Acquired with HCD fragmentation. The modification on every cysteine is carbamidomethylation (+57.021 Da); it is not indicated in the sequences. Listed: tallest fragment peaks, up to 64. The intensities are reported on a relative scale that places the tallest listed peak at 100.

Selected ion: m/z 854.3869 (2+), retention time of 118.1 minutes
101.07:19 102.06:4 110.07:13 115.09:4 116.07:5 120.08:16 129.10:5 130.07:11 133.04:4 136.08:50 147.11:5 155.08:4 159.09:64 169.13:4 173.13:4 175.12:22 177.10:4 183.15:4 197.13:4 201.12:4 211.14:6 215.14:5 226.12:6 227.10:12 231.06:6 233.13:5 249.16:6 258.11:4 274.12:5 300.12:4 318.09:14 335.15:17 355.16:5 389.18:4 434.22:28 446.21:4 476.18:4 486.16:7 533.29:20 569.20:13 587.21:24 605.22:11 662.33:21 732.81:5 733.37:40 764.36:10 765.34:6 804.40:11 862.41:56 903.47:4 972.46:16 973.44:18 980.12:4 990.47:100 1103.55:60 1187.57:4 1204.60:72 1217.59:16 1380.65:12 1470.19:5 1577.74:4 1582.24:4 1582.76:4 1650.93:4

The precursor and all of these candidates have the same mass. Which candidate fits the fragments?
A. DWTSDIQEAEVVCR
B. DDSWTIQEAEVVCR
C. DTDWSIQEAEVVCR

Option B.

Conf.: 99%
Assignments:
175.12	y1
335.15	y2
434.22	y3
533.29	y4
662.33	y5
733.37	y6
862.41	y7
990.47	y8
1103.55	y9
1204.60	y10
231.06	b2
318.09	b3
605.22	b5
972.46	y8-H2O
973.44	y8-NH3
1187.57	y10-NH3
486.16	b4-H2O
587.21	b5-H2O
197.13	internal TI-H2O
215.14	internal TI
258.11	internal QE
274.12	internal SW
101.07	Q immonium
102.06	E immonium
133.04	C(cam) immonium
159.09	W immonium